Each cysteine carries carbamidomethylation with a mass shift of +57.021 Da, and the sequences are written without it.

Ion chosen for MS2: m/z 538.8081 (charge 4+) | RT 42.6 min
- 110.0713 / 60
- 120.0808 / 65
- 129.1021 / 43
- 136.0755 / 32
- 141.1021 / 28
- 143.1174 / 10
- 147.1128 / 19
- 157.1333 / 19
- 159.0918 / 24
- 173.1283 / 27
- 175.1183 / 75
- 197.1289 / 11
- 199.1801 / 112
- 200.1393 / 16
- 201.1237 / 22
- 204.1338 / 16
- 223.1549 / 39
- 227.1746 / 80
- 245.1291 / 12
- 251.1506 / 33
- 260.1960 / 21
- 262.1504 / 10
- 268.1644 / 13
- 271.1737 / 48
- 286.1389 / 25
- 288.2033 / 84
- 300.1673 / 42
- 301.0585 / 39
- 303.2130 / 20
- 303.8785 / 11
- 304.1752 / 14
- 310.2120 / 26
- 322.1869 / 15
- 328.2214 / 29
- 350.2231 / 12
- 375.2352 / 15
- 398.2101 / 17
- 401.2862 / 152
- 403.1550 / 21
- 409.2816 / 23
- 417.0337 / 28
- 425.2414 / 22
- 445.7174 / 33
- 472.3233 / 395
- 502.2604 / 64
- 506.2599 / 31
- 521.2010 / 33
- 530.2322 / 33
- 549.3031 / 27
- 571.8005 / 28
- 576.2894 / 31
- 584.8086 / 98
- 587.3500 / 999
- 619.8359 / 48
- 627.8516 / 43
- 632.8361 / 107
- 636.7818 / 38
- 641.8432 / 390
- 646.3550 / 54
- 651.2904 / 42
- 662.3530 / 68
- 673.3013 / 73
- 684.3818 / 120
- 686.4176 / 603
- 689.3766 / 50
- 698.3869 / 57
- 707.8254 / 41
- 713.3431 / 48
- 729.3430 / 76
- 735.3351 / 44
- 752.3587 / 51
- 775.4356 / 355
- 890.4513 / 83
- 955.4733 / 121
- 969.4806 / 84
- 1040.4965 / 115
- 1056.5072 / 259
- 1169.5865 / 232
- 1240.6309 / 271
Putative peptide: ILTVEKEHFANLAVDAILR [99%]
Molecular formula: C98H162N26O28
Calculated monoisotopic mass: 2151.2052 Da
Error: -0.9 ppm
Intensity explained: 52%
Protein: CCT-beta (PPAR00522_LOCUS9450, A0A7S0UYV1)
Residues: 171-189
Neutral mass: 2151.203 Da
Residues the ladder does not order: V4-F9, A10-N11
Identified fragments: 587.3500: y5 | 686.4176: y6 | 472.3233: y4 | 641.8432: b11++ | 401.2862: y3 | 199.1801: a2 | 632.8361: b11-H2O++ | 288.2033: y2 | 227.1746: b2 | 175.1183: y1 | 120.0808: immonium F | 110.0713: immonium H | 698.3869: b12++ | 689.3766: b12-H2O++ | 271.1737: y2-NH3 | 328.2214: b3 | 173.1283: internal TV-CO | 549.3031: b9++ | 310.2120: b3-H2O | 286.1389: internal AVD | 409.2816: b4-H2O | 201.1237: internal TV

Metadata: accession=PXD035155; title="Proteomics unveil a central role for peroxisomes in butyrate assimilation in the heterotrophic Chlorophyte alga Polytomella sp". Sample origin: Polytomella sp. SAG 198.80. The study asks which metabolic pathways let the non-photosynthetic green alga Polytomella sp. assimilate butyrate, a volatile fatty acid found in dark fermentation effluents. Cells were grown on acetate or butyrate at 1 gC/L, sampled in exponential phase and compared by label-free quantitative proteomics, with three biological replicates per carbon source. Conditions of this sample: strain: SAG 198.80; material: cells; medium: HBP medium with butyrate (1 gC/L); time: exponential growth phase. Enzyme: trypsin. Instrument = Q Exactive HF.